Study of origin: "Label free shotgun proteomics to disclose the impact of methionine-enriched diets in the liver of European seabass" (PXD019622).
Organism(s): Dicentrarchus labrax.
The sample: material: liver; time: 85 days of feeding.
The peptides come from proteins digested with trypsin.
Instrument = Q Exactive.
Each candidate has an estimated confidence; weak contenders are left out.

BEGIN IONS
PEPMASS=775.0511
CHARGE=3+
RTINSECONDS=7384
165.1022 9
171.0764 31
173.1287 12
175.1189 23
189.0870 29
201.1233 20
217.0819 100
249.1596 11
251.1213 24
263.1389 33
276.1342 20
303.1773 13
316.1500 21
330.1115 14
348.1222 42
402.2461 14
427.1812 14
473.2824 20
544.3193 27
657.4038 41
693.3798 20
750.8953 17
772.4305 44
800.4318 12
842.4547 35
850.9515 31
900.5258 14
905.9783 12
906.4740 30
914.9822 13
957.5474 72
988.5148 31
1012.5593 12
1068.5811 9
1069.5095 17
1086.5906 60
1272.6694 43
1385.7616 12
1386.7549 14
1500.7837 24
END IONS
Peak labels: {"y1 +R": 175.1189, "y2 +Q": 303.1773, "y3 +V": 402.2461, "y4 +A": 473.2824, "y5 +A": 544.3193, "y6 +L": 657.4038, "y7 +D": 772.4305, "y8 +K": 900.5258, "y9 +G": 957.5474, "y10 +E": 1086.5906, "y11 +W": 1272.6694, "y12 +L": 1385.7616, "y12++": 693.3798, "y13 +D": 1500.7837, "y13++": 750.8953, "y14++ +V": 800.4318, "y15++ +T": 850.9515, "y16++ +Q": 914.9822, "y17++ +F": 988.5148, "b2 +TD": 217.0819, "b3 +M": 348.1222, "y10-H2O": 1068.5811, "y16-H2O++": 905.9783, "y16-NH3++": 906.4740, "b3-H2O": 330.1115, "a2": 189.0870, "int TV-CO": 173.1287, "int TV": 201.1233, "int FQ": 276.1342, "int TVD": 316.1500, "y12 M+1": 1386.7549}
Suggested sequence: TDMFQTVDLWEGKDLAAVQR, 99%
Modified residues: none; Theoretical neutral mass: 2322.1314 Da; Explained intensity: 82%; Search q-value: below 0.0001; Species: Dicentrarchus labrax; Residues the ladder does not order: T1-D2